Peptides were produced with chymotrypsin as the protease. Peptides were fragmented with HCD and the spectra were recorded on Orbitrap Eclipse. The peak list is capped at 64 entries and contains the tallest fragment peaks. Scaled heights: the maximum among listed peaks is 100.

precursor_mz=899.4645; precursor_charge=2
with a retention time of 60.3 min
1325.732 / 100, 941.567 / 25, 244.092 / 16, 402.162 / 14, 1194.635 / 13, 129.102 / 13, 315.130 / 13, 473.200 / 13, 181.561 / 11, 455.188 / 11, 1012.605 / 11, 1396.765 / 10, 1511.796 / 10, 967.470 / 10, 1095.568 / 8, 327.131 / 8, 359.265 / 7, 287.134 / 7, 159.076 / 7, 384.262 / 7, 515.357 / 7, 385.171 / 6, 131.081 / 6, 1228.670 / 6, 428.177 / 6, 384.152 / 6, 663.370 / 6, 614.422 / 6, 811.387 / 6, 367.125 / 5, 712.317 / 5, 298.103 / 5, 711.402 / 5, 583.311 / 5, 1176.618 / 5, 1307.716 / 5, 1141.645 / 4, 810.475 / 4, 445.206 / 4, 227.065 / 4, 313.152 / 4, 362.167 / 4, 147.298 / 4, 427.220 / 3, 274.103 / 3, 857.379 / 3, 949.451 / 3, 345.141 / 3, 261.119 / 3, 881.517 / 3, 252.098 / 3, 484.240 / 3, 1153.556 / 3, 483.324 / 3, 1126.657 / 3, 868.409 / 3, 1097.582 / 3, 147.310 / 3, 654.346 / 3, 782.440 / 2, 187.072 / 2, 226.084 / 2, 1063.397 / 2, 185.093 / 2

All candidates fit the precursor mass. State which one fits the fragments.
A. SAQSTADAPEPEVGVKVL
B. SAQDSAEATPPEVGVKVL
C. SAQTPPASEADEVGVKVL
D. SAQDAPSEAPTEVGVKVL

D

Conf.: 0.99
Labelled peaks:
ion	m/z
a2	131.081
b2	159.076
internal PS	185.093
internal DA	187.072
internal QD	244.092
b3	287.134
internal AQD	315.130
y3	359.265
b4-H2O	384.152
internal VGVK	384.262
internal APSE	385.171
b4	402.162
internal PTEV	427.220
a5	445.206
b5-H2O	455.188
b5	473.200
internal PTEVG	484.240
y5	515.357
internal PTEVGV	583.311
y6	614.422
y13++	663.370
y9	941.567
y10	1012.605
y11	1141.645
y12	1228.670
y13-H2O	1307.716
y13	1325.732
y14	1396.765
y15	1511.796